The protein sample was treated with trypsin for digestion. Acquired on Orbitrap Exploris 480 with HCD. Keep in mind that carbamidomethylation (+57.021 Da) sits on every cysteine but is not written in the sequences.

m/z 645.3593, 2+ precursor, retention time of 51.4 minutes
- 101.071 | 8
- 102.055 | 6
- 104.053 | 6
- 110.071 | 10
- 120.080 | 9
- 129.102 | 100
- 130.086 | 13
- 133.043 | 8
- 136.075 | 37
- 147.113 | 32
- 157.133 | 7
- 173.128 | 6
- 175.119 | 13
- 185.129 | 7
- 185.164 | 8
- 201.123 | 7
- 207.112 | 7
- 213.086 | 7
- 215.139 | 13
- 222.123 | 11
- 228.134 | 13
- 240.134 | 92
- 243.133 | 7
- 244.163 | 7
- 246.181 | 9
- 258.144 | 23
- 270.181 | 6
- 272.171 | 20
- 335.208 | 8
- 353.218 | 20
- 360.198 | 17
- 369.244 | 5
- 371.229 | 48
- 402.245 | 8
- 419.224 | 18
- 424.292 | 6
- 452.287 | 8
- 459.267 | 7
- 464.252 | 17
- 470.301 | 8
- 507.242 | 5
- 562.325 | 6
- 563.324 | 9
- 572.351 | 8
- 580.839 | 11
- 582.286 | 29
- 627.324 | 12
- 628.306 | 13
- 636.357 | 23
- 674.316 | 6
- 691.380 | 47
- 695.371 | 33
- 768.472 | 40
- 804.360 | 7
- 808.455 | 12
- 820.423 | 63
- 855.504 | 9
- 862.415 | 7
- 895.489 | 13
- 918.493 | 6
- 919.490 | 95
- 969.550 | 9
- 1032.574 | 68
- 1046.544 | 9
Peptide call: EKIVEGAVSMVK [99%]
Modified residues: none | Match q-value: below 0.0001 | Neutral mass: 1288.704 Da | Stretches of unproven order: G6-A7, S9-M10
Fragment annotation: 102.055 (a1) | 104.053 (imm M) | 129.102 (y1-H2O) | 130.086 (y1-NH3) | 147.113 (y1) | 228.134 (GAV internal) | 240.134 (b2-H2O) | 246.181 (y2) | 258.144 (b2) | 353.218 (b3-H2O) | 360.198 (y3-NH3) | 371.229 (b3) | 452.287 (b4-H2O) | 464.252 (y4) | 470.301 (b4) | 563.324 (y5) | 580.839 (y11^2) | 636.357 (precursor-H2O^2) | 691.380 (y7) | 808.455 (b8-H2O) | 820.423 (y8) | 895.489 (b9-H2O) | 919.490 (y9) | 1032.574 (y10)